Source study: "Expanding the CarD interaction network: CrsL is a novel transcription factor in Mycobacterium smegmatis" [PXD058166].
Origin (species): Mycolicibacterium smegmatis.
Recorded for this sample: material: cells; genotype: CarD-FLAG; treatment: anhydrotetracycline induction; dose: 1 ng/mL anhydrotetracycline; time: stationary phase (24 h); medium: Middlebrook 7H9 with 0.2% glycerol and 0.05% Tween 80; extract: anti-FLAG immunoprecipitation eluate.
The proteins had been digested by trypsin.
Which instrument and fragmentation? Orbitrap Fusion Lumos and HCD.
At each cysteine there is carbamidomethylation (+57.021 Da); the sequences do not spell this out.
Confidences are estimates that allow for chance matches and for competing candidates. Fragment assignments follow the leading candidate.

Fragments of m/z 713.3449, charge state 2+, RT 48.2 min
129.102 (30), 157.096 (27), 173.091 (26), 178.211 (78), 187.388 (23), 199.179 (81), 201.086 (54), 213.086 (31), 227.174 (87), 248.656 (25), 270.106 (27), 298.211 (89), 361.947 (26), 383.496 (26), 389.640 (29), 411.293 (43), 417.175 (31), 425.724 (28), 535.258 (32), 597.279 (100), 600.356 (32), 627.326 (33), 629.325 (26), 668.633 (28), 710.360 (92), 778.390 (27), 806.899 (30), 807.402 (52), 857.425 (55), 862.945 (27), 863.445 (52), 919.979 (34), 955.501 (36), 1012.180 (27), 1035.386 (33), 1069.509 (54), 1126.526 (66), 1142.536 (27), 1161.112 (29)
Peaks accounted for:
597.279 y(4)
710.360 y(5) +I
857.425 y(6) +F
1069.509 y(8) +PD
535.258 y(8)++
1126.526 y(9) +G
201.086 b(2) +EA
173.091 a(2)
270.106 internal GPD
417.175 internal GPDF
Shortlist: {"EAVGPDFIVCYR": 0.99}
Theoretical neutral mass: 1424.6758 Da
Precursor mass error: -0.4 ppm
Cleavages seen: 6 of 11
Protein: 2,4-dienoyl-coA reductase (MSMEG_5124, A0R2I2)
Species: Mycolicibacterium smegmatis
Measured neutral mass: 1424.675 Da